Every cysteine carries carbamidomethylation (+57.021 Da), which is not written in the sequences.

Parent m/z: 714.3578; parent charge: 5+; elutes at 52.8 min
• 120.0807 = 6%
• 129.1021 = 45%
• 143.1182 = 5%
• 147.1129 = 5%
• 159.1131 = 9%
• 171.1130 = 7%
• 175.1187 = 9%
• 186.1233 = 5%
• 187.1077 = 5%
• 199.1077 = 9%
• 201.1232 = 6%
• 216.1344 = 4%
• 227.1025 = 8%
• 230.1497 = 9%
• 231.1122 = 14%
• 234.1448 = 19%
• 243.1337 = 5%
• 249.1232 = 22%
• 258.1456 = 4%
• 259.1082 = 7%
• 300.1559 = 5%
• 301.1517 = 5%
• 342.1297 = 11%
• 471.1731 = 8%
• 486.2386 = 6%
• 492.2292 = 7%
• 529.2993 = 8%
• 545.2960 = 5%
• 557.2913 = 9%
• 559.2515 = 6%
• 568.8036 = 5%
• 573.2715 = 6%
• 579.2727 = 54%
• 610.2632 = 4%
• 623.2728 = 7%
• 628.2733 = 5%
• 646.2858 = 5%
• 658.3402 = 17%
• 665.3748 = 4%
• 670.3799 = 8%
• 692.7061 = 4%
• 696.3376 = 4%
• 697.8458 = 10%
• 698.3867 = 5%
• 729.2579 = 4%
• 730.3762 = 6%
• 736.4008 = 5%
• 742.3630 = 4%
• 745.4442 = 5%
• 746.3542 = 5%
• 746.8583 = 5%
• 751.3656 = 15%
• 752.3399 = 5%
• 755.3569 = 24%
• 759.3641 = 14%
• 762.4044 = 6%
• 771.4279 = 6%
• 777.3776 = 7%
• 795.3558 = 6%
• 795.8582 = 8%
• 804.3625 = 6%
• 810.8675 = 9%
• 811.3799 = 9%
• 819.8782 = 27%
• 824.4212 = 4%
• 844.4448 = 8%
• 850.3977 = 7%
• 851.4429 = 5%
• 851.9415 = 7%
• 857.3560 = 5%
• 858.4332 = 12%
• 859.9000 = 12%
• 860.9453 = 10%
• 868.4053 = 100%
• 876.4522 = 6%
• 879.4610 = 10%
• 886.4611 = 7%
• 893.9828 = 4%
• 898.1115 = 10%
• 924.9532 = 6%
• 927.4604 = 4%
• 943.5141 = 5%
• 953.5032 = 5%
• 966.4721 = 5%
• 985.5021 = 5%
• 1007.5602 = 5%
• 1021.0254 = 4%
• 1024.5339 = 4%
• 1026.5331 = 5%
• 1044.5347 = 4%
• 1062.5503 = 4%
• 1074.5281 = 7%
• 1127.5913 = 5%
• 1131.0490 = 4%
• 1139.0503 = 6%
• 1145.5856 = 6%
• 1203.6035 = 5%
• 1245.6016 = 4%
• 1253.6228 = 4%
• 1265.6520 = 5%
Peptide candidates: {"EFDGKSLVSVTKEGLELPEDEEEKKKMEESK": 0.99}
Modifications: none
Mass error: -0.7 ppm
Cleavages seen: 19 of 30
Precursor neutral mass: 3566.753 Da
Explained peaks: imm. F at 120.0807, y1-18 at 129.1021, int(GL-28) at 143.1182, y1 at 147.1129, int(VS-28) at 159.1131, int(GL) at 171.1130, int(GK) at 186.1233, int(VS) at 187.1077, int(PE-28) at 199.1077, int(SL) at 201.1232, y2-18 at 216.1344, int(PE) at 227.1025, int(TK) at 230.1497, y2 at 234.1448, int(LE) at 243.1337, a2 at 249.1232, int(KE) at 258.1456, b2-18 at 259.1082, int(EGL) at 300.1559, int(DGK) at 301.1517, int(PED) at 342.1297, int(PEDE) at 471.1731, y4 at 492.2292, b5-18 at 559.2515, y9(2+) at 568.8036, y14(3+) at 579.2727, y5 at 623.2728, b6-18 at 646.2858, y11(2+) at 697.8458, int(PEDEEE) at 729.2579, b14-18(2+) at 730.3762, y12-18(2+) at 746.3542, y12-17(2+) at 746.8583, y6 at 751.3656, y12(2+) at 755.3569, b7-18 at 759.3641, b7 at 777.3776, y13-18(2+) at 810.8675, y13(2+) at 819.8782, b16-18(2+) at 851.4429, b16-17(2+) at 851.9415, b8-18 at 858.4332, y14-17(2+) at 859.9000, y14(2+) at 868.4053, b8 at 876.4522, y7 at 879.4610, y23(3+) at 898.1115, y15(2+) at 924.9532, y8 at 1007.5602, b19-18(2+) at 1021.0254, b10-18 at 1044.5347, b10 at 1062.5503, y18(2+) at 1074.5281, y19(2+) at 1139.0503, b11-18 at 1145.5856, y21(2+) at 1253.6228, y10 at 1265.6520

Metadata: Source organism: Homo sapiens. Experimental condition: clinical group: histologically normal; time: fetal; material: ovary; extract: basic reversed-phase peptide fractionation; method: basic reversed-phase fractionation, LTQ Orbitrap Elite; fraction: 04. The digesting enzyme was trypsin. Peptides were fragmented with HCD.